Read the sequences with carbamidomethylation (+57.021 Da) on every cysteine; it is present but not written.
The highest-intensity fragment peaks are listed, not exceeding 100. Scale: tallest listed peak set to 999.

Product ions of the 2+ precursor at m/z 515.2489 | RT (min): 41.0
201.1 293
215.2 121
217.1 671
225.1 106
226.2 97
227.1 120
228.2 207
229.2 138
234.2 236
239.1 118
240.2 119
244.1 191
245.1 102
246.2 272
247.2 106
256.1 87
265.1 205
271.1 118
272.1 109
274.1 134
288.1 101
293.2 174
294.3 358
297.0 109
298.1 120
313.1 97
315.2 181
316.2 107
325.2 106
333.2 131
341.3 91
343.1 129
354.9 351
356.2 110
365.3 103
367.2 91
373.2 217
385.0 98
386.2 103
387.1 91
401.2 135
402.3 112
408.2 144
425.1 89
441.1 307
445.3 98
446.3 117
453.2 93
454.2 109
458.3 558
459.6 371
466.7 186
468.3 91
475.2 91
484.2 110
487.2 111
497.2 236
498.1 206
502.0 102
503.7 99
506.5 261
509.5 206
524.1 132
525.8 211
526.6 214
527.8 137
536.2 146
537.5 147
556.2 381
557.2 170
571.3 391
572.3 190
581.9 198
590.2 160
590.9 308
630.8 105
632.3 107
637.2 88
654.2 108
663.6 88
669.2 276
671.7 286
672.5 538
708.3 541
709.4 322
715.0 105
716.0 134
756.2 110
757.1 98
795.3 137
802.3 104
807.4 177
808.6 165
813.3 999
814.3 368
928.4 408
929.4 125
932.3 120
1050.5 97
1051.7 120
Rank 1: TDGSIDFFK
Confidence: 0.99
Error: +1.7 ppm | Share of listed intensity explained: 23% | Bonds covered: 7 of 8 | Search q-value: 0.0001 | Taxon: Bacillus subtilis
Ions assigned:
b2: 217.1
b3: 274.1
y2: 294.3
y3: 441.1
y4: 556.2
y4 13C: 557.2
y5: 669.2
y7-H2O: 795.3
y7: 813.3
y7 13C: 814.3
y8: 928.4
y8 13C: 929.4

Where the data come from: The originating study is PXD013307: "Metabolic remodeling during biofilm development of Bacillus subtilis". organism=Bacillus subtilis subsp. subtilis NCIB 3610 = ATCC 6051 = DSM 10. Recorded for this sample: strain: NCIB 3610; material: pellicle biofilm cells; time: 32 h. Proteolysis: trypsin. Peptides were fragmented with HCD. Fragment m/z values are accurate only to about 0.5.